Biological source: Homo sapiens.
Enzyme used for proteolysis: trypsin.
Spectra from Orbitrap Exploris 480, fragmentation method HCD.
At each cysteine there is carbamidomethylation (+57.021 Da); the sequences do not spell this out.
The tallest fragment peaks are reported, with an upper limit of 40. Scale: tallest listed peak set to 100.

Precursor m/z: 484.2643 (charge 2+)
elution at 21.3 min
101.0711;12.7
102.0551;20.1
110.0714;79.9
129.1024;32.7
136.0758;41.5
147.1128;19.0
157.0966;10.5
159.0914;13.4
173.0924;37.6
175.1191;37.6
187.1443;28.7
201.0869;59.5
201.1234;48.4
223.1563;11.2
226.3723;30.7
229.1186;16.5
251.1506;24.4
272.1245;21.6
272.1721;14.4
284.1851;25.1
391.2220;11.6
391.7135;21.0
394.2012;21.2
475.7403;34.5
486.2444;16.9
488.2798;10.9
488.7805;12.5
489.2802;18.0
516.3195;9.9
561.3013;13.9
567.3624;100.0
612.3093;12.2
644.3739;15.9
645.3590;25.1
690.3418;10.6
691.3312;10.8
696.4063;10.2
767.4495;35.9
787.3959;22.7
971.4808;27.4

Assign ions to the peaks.
175.1191,y1+
272.1721,y2+
567.3624,y5+
284.1851,y5++
696.4063,y6+
767.4495,y7+
201.0869,b2+
272.1245,b3+
173.0924,a2+
102.0551,immonium E

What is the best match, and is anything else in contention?
AEAEPVVPR (99%)